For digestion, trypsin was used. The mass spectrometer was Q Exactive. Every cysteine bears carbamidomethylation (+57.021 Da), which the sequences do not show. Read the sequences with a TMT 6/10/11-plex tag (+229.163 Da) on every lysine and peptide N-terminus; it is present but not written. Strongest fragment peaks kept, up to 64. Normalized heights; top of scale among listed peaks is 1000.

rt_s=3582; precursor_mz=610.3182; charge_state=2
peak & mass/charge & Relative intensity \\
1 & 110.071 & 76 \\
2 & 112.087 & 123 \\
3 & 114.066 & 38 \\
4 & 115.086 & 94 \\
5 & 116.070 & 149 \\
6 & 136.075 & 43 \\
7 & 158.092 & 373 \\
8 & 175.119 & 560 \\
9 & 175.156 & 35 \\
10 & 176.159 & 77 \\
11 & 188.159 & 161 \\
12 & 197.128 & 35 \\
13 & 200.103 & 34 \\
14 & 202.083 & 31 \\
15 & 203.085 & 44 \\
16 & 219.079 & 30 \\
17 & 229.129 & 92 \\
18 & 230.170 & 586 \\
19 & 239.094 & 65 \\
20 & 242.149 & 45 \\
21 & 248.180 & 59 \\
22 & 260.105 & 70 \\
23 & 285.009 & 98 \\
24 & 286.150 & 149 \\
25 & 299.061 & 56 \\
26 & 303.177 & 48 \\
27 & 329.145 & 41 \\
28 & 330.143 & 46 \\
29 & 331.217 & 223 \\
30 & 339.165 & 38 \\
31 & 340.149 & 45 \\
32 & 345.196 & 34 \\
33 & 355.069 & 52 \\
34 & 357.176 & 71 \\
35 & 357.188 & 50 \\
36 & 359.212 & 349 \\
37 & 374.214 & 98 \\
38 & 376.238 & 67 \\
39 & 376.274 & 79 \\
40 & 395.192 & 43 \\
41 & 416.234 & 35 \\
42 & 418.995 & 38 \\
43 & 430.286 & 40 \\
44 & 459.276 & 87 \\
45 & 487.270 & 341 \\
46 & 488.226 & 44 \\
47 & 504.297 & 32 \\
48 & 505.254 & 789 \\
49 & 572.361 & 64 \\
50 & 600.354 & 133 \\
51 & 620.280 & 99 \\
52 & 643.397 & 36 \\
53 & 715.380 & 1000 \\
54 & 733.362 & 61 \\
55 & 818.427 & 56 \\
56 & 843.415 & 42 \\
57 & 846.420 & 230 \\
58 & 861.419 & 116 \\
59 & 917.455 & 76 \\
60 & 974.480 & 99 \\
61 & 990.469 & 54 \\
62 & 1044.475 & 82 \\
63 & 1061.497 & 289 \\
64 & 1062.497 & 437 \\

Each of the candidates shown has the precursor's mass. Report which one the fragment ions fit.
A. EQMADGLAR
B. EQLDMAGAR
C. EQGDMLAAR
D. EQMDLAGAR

(B)

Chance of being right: 99%
Peak annotations: imm R-NH3 112.087 | y1-NH3 158.092 | y1 175.119 | int. AGA 200.103 | int. MA 203.085 | y2-NH3 229.129 | cleaved tag 230.170 | int. QL 242.149 | int. MAG 260.105 | y3-NH3 286.150 | y3 303.177 | a1 331.217 | int. QLD 357.176 | y4-NH3 357.188 | b1 359.212 | y4 374.214 | a2 459.276 | b2 487.270 | y5-NH3 488.226 | y5 505.254 | a3 572.361 | b3 600.354 | y6 620.280 | b4 715.380 | y7 733.362 | a5 818.427 | y8-H2O 843.415 | b5 846.420 | y8 861.419 | b6 917.455 | b7 974.480